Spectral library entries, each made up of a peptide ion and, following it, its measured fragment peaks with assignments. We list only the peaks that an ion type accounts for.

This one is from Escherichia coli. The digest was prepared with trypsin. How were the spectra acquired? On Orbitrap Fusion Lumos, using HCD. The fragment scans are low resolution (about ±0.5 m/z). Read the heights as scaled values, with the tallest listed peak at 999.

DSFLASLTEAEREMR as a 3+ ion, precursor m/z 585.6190
120.15 497 immonium F
157.13 51 y1-H2O
175.13 158 y1
185.12 74 b2-H2O
203.14 135 b2
296.23 39 y4++
306.26 165 y2
332.17 165 b3-H2O
350.17 52 b3
396.43 54 y6++
511.39 63 y8++
567.79 85 y9++
611.34 239 y10++
637.85 55 y11-H2O++
647.05 999 y11++
694.52 37 y12-H2O++
703.61 534 y12++
774.36 44 y6-NH3
777.14 190 y13++
903.42 38 y7-NH3
1004.50 54 y8-NH3
ID confidence: 0.99